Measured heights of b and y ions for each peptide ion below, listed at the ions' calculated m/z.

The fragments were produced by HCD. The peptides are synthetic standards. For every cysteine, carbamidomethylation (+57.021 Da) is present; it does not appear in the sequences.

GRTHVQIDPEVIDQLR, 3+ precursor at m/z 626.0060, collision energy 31
158.092 17 b3(2+)
175.119 239 y1
226.622 50 b4(2+)
276.156 74 b5(2+)
288.203 44 y2
315.178 38 b3
340.185 959 b6(2+)
396.727 157 b7(2+)
416.262 214 y3
452.236 393 b4
454.241 845 b8(2+)
485.272 335 y8(2+)
502.767 55 b9(2+)
531.289 263 y4
551.305 503 b5
567.289 182 b10(2+)
616.823 131 b11(2+)
644.373 493 y5
679.363 290 b6
743.441 416 y6
781.420 23 y13(2+)
792.448 112 b7
794.908 20 b14(2+)
851.450 34 b15(2+)
872.484 190 y7
907.474 563 b8
969.536 999 y8
1084.563 205 y9
1133.570 48 b10
1197.647 50 y10

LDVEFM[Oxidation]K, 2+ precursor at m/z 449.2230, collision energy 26
147.113 625 y1
229.118 859 b2
294.148 121 y2
328.187 65 b3
335.167 106 y5(2+)
441.217 347 y3
457.229 27 b4
570.259 456 y4
669.328 999 y5
784.355 724 y6

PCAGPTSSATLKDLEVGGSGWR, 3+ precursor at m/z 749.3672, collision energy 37
175.119 728 y1
258.091 999 b2
329.128 355 b3
361.198 82 y2
386.149 213 b4
505.252 107 y4
562.273 148 y5
584.250 113 b6
619.295 919 y6
671.282 104 b7
718.363 816 y7
847.406 624 y8
959.487 133 y19(2+)
960.490 884 y9
1075.517 934 y10
1203.612 542 y11
1316.696 253 y12
1417.743 182 y13
1488.781 111 y14

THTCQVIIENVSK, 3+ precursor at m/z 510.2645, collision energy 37
147.113 208 y1
234.145 558 y2
239.114 651 b2
250.600 54 b4(2+)
314.629 131 b5(2+)
333.213 200 y3
340.162 358 b3
364.163 35 b6(2+)
447.256 408 y4
500.192 367 b4
576.299 556 y5
628.251 997 b5
689.383 999 y6
727.319 544 b6
802.467 380 y7
840.403 53 b7
901.535 21 y8

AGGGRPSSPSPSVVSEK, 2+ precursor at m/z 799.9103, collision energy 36
129.066 30 b2
147.113 546 y1
276.155 241 y2
363.187 997 y3
384.193 108 b9(2+)
399.210 311 b5
427.709 146 b10(2+)
462.256 441 y4
476.236 181 b11(2+)
519.752 344 b12(2+)
569.286 110 b13(2+)
670.327 316 b8
854.411 999 b10
929.494 86 y9
1016.526 77 y10
1038.496 544 b12
1137.565 594 b13
1236.633 230 b14
1323.665 103 b15
1452.708 187 b16

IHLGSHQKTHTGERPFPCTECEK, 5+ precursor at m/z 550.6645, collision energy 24
147.113 176 y1
251.150 999 b2
276.155 51 y2
323.177 186 b6(2+)
364.234 138 b3
380.540 89 b10(3+)
387.206 51 b7(2+)
414.223 191 b11(3+)
436.186 163 y3
462.184 128 y7(2+)
508.288 45 b5
537.569 132 y13(3+)
565.229 226 y4
570.307 180 b10(2+)
609.652 255 b16(3+)
659.637 184 y16(3+)
666.276 578 y5
695.346 121 b18(3+)
702.323 155 y17(3+)
729.029 76 b19(3+)
755.327 341 y12(2+)
772.043 77 b20(3+)
796.027 72 y20(3+)
805.851 183 y13(2+)
826.307 100 y6
923.360 69 y7

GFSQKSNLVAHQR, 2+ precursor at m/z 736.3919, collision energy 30
175.119 153 y1
205.097 211 b2
292.129 87 b3
303.178 256 y2
440.236 274 y3
511.274 552 y4
526.802 234 y9(2+)
610.342 359 y5
634.347 385 y11(2+)
723.426 130 y6
837.469 323 y7
862.442 167 b8
924.501 999 y8
1052.596 267 y9
1180.655 111 y10

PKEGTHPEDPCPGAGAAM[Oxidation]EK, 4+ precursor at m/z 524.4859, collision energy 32
147.113 235 y1
226.155 48 b2
283.136 50 y5(2+)
311.647 62 y6(2+)
423.191 120 y3
424.203 375 y9(2+)
494.228 300 y4
496.228 444 b9(2+)
544.754 237 b10(2+)
565.265 133 y5
622.286 599 y6
624.769 999 b11(2+)
650.326 141 b6
693.324 316 y7
701.806 297 b13(2+)
750.345 278 y8
847.398 252 y9
991.448 151 b9

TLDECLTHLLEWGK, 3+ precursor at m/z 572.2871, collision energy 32
147.113 109 y1
204.134 315 y2
215.139 312 b2
330.166 61 b3
390.214 372 y3
441.745 53 y7(2+)
459.209 7 b4
485.719 4 b8(2+)
492.269 52 y8(2+)
519.256 154 y4
548.811 35 y9(2+)
619.239 43 b5
628.826 258 y10(2+)
632.340 150 y5
693.348 172 y11(2+)
732.323 4 b6
745.424 146 y6
750.861 999 y12(2+)
807.403 102 y13(2+)
882.483 175 y7
970.430 5 b8
983.531 200 y8
1083.514 10 b9
1096.615 80 y9
1196.598 3 b10
1256.646 36 y10

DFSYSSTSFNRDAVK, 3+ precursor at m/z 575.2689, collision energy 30
147.113 347 y1
159.113 19 y3(2+)
246.181 53 y2
263.103 277 b2
317.218 80 y3
350.135 68 b3
468.749 27 y8(2+)
519.272 80 y9(2+)
562.788 173 y10(2+)
606.304 542 y11(2+)
687.836 396 y12(2+)
702.389 30 y6
731.352 999 y13(2+)
849.458 28 y7
936.490 73 y8
1037.537 60 y9
1124.569 27 y10
1211.601 59 y11

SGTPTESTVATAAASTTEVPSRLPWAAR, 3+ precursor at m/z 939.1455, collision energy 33
145.061 41 b2
175.119 401 y1
573.251 54 b6
576.835 189 y10(2+)
600.325 93 y5
785.920 83 y14(2+)
821.439 198 y15(2+)
856.958 197 y16(2+)
892.476 282 y17(2+)
943.000 455 y18(2+)
978.518 999 y19(2+)
1028.053 616 y20(2+)
1078.577 458 y21(2+)
1122.093 560 y22(2+)
1186.614 305 y23(2+)
1237.138 118 y24(2+)